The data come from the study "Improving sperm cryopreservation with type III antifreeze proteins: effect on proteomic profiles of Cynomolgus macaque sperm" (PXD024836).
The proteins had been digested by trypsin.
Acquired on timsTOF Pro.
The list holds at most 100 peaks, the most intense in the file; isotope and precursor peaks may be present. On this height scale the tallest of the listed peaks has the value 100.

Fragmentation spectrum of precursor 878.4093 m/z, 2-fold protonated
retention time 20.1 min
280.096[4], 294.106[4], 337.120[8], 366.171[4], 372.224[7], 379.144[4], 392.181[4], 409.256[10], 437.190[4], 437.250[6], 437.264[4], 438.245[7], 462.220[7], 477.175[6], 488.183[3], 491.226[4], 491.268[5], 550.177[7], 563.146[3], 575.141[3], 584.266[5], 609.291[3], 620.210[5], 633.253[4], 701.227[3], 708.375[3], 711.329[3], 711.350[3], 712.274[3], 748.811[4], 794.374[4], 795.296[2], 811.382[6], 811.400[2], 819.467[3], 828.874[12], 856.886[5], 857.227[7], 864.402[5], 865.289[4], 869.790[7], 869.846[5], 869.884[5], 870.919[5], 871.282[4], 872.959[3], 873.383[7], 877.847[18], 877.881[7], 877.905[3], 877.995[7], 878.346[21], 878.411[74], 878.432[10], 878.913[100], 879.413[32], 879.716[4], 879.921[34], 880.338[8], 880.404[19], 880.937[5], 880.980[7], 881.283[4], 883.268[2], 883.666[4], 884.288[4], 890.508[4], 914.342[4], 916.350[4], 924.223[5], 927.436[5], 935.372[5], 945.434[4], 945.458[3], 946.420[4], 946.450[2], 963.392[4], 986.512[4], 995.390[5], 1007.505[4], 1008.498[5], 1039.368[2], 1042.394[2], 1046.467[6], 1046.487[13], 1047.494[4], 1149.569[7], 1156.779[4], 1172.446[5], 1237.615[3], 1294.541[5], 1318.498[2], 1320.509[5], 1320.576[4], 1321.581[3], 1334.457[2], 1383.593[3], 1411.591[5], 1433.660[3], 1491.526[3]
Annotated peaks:
* 945.434 = y8
* 1046.487 = y9 +T
* 828.874 = y15 2+
* 437.250 = b4
* 609.291 = b6 +DG
* 811.400 = b8 +TT
* 1007.505 = b10 +PV
* 584.266 = b11 2+ +C[Carbamidomethyl]
* 1411.591 = b13 +ED
* 927.436 = y8-H2O
* 869.884 = precursor-NH3 2+
* 878.411 = precursor 2+
* 878.913 = precursor 2+ isotope
* 879.413 = precursor 2+ 2nd isotope
* 879.921 = precursor 2+ 3rd isotope
* 1047.494 = y9 isotope
Peptide matches:
1) VSHLDGTTPVC[Carbamidomethyl]EDIGR (0.65)